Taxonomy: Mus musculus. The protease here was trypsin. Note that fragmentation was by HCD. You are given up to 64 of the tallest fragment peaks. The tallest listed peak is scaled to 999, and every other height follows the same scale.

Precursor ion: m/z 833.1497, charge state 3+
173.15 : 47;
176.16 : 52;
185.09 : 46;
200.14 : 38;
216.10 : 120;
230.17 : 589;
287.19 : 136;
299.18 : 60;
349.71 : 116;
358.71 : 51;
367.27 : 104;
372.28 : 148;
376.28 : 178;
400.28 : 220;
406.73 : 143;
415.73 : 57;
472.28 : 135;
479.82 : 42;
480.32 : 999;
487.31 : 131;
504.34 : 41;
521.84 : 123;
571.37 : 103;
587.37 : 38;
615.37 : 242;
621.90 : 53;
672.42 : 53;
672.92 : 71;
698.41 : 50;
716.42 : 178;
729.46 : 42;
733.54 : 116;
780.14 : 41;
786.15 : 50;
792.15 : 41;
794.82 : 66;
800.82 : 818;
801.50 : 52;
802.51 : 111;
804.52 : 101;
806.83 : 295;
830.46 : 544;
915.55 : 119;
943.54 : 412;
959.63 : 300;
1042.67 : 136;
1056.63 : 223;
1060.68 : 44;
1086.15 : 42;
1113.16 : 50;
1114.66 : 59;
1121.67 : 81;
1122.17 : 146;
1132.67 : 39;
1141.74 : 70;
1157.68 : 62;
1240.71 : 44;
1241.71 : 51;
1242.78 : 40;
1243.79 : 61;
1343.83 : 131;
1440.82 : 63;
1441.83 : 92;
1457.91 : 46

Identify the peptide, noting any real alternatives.
1. [+229.1629]-GISQTNLITTVT[+79.9663]PEK[+229.1629]K[+229.1629] 99%

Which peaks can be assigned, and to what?
| m/z | ion |
|---|---|
| 216.10 | SQ internal |
| 230.17 | tag ion |
| 287.19 | b1 |
| 367.27 | y2(2+) |
| 372.28 | a2 |
| 376.28 | y1 |
| 400.28 | b2 |
| 480.32 | y4(2+) |
| 487.31 | b3 |
| 521.84 | y5-H3PO4(2+) |
| 571.37 | y6-H3PO4(2+) |
| 587.37 | a4 |
| 615.37 | b4 |
| 621.90 | y7-H3PO4(2+) |
| 672.42 | y8-H3PO4(2+) |
| 672.92 | y8-H3PO4(2+) isotope |
| 698.41 | b5-H2O |
| 716.42 | b5 |
| 733.54 | y2 |
| 830.46 | b6 |
| 915.55 | a7 |
| 943.54 | b7 |
| 959.63 | y4 |
| 1042.67 | y5-H3PO4 |
| 1056.63 | b8 |
| 1141.74 | y6-H3PO4 |
| 1157.68 | b9 |
| 1240.71 | b10-H2O |
| 1241.71 | b10-H2O isotope |
| 1242.78 | y7-H3PO4 |
| 1243.79 | y7-H3PO4 isotope |
| 1343.83 | y8-H3PO4 |
| 1440.82 | b12-H3PO4 |
| 1441.83 | b12-H3PO4 isotope |

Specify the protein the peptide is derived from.
Band 4.1-like protein 3 (Epb41l3, Q9WV92), residues 484 to 499; the same sequence is also encoded elsewhere (other genes: 1).

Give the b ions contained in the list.
b1, b2, b3, b4, b5, b6, b7, b8 and b9.

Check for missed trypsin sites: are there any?
The enzyme failed to cut after K15, giving a count of 1.